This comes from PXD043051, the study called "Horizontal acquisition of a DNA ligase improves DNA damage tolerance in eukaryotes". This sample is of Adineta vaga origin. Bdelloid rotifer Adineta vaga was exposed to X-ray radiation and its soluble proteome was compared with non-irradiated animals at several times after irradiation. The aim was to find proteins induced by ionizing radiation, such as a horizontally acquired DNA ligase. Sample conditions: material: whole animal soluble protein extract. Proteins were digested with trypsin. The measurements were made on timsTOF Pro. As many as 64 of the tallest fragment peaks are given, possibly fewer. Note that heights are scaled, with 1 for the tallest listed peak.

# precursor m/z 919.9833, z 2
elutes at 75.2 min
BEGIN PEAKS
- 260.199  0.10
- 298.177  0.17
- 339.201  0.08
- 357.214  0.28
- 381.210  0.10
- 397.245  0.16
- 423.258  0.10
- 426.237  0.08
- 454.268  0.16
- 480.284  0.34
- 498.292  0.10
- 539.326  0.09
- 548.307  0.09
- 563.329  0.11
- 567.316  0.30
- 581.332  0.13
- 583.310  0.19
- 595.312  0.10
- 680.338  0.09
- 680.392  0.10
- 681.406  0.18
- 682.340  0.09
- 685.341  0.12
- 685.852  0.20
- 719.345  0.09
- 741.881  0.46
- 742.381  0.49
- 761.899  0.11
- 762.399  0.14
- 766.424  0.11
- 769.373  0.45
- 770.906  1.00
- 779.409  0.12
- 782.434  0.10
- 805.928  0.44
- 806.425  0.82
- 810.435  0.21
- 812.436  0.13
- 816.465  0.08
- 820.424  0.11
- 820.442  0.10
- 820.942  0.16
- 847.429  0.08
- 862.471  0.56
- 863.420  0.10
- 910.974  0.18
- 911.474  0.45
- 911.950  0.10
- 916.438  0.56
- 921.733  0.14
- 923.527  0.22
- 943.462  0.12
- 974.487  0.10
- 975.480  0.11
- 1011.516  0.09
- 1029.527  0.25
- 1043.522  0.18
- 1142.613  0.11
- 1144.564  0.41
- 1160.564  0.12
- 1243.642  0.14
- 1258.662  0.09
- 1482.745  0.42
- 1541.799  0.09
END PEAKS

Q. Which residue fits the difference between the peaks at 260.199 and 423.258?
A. The spacing of 163.059 matches tyrosine (Y), whose residue mass is 163.063.

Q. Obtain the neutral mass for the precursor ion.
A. 1837.952 Da, i.e. (m/z − 1.00728) × 2.

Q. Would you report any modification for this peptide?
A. No reportable modification.

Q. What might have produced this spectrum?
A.
#1 DLKPENLLFSSDGYLK: very high, 99%

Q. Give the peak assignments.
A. 260.199: y2; 339.201: b3-H2O; 357.214: b3; 423.258: y3; 454.268: b4; 480.284: y4; 567.316: PENLL internal; 583.310: b5; 595.312: y5; 680.338: b12^2+; 682.340: y6; 741.881: y13^2+; 742.381: y13^2+ 13C; 769.373: y7; 805.928: y14^2+; 806.425: y14^2+ 13C; 810.435: b7; 862.471: y15^2+; 910.974: p-H2O^2+; 911.474: p-NH3^2+; 916.438: y8; 923.527: b8; 1011.516: y9-H2O; 1029.527: y9; 1142.613: y10; 1482.745: y13

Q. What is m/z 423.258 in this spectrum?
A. m/z 423.258 represents y3, namely the last 3 residues (YLK), charge 1+.

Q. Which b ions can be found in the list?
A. b3, b4, b5, b7, b8 and b12.